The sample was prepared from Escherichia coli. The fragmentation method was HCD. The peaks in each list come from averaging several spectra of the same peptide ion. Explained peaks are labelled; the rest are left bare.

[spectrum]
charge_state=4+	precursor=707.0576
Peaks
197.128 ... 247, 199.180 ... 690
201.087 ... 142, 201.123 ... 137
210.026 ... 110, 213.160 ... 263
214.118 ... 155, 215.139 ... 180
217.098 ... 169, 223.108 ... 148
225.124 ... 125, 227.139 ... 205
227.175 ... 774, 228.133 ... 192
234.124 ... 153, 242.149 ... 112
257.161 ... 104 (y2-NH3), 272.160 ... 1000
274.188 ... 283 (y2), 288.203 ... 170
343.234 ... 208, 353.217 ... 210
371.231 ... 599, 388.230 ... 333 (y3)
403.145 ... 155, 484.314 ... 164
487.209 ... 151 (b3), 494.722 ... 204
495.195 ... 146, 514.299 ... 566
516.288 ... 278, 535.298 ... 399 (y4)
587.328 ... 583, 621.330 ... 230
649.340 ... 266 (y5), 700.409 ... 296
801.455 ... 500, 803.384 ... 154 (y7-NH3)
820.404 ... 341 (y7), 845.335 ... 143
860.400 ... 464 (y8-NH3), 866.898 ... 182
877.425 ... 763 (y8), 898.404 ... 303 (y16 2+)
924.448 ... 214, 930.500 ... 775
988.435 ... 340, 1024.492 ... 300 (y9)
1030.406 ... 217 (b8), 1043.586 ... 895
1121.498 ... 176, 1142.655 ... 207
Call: YWHDGGQWNDDAELNFGNGNFNVR
Certainty: strong, 90%
Modifications: none
Monoisotopic mass: 2824.2015 Da
Intensity explained: 25%
Bonds covered: 9 of 23
Protein match: Nucleoside-specific channel-forming protein Tsx (tsx, P0A927)
Residues: 257-280
Protein's organism: Escherichia coli
Stretches of unproven order: Y1-H3, D4-W8, N9-N15, N18-G19, V23-R24